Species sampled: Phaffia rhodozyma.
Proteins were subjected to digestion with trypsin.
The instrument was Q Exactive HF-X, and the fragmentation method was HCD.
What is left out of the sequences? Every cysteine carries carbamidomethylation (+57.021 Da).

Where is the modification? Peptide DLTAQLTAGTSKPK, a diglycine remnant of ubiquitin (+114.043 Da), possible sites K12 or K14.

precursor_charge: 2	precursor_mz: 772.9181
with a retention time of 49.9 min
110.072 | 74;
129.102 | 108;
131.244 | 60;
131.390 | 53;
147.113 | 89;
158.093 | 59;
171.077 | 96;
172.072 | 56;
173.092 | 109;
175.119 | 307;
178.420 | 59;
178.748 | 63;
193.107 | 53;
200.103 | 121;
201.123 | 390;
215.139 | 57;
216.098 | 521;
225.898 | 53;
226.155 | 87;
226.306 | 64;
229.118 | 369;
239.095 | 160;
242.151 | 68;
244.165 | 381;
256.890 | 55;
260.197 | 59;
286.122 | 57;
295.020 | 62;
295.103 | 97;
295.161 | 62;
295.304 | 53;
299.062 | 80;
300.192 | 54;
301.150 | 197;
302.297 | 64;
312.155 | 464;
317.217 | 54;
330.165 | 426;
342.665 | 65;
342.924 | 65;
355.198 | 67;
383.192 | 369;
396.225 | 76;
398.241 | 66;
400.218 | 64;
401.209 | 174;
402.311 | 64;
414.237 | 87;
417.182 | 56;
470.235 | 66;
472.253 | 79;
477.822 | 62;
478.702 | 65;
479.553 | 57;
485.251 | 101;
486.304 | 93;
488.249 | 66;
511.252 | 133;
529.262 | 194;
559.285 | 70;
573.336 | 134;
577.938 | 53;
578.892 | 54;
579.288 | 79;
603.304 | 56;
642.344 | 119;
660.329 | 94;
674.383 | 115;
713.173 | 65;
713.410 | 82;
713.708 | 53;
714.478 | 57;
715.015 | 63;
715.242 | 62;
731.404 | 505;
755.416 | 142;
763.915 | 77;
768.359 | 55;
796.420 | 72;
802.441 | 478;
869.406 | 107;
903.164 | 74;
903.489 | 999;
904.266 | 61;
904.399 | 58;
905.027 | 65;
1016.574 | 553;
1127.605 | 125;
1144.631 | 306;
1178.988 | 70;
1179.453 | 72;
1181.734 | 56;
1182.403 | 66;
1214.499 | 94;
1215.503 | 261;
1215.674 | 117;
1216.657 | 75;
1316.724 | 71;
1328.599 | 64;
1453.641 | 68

There is a fit between y1 at 147.113 and y2 at 244.165 and K12, and none between y1 at 147.113 and y2 at 244.165 and K14. Site: K12. Peptide: DLTAQLTAGTSK[GG]PK.

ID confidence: secure, 99%
Identified fragments: {"y1-H2O": 129.10, "y1": 147.11, "int(TA)": 173.09, "int(AQ)": 200.10, "a2": 201.12, "int(LT)": 215.14, "y2-H2O": 226.16, "b2": 229.12, "int(QL)": 242.15, "y2": 244.17, "int(TAQ)": 301.15, "b3-H2O": 312.16, "b3": 330.17, "b4-H2O": 383.19, "int(LTAQ)": 414.24, "y3": 486.30, "int(GTSK[GG])": 488.25, "b5-H2O": 511.25, "b5": 529.26, "y4": 573.34, "b6": 642.34, "y5": 674.38, "y6": 731.40, "prec-H2O++": 763.92, "b8-H2O": 796.42, "y7": 802.44, "y8": 903.49, "y9": 1016.57, "y10-NH3": 1127.61, "y10": 1144.63, "y11": 1215.67, "y12": 1316.72}